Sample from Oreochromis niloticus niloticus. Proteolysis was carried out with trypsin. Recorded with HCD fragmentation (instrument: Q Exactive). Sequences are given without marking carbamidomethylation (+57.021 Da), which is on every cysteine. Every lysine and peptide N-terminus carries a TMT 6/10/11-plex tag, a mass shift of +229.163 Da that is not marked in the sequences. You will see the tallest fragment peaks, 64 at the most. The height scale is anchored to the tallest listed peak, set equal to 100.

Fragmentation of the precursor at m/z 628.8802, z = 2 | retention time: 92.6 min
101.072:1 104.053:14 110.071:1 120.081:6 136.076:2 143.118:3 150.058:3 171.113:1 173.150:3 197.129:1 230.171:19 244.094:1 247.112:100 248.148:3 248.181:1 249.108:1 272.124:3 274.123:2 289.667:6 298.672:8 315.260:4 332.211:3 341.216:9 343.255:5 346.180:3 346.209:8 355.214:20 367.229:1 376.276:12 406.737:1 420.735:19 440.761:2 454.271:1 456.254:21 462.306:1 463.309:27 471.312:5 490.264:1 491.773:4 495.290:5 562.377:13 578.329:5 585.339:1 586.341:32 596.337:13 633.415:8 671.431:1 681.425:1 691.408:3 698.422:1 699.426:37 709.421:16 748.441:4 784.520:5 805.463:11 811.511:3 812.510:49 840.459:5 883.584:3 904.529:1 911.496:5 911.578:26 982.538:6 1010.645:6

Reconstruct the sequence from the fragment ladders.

From precursor m/z 628.8802 and charge 2+, the neutral mass comes to 1255.746 Da.

y fragments, read from the C-terminus, starting with one water and one proton (19.018):
y1 150.058: +131.040 = M
y2 247.112: +97.054 = P
y3 346.180: +99.068 = V
Spacing between the final y ion and MH+: 910.57 = a gap, left open

Take a proton (1.007) as the start and read the b series from the N-terminus:
b1 343.255: +342.248 = L/I with the terminal +229.16
b2 471.312: +128.057 = Q
b3 586.341: +115.029 = D
b4 699.426: +113.085 = L/I
b5 812.510: +113.084 = L/I
b6 911.578: +99.068 = V
b7 1010.645: +99.067 = V
(MH+ - H2O) less the final b ion: 228.10 = possibly D + L/I, or E + V, or M + P, or N + N (order not shown)

The matched peptide reads LQDLLVVPM and has a calculated mass of 1255.741 Da. The mass differences alone cannot distinguish L from I.

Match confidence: secure, 99%
Fragment annotation: 150.058 [y1], 247.112 [y2], 346.180 [y3], 343.255 [b1], 471.312 [b2], 586.341 [b3], 699.426 [b4], 812.510 [b5], 911.578 [b6], 1010.645 [b7], 315.260 [a1], 671.431 [a4], 784.520 [a5], 883.584 [a6], 197.129 [int. VP], 244.094 [int. QD], 101.072 [Q immonium], 104.053 [M immonium], 230.171 [cleaved tag]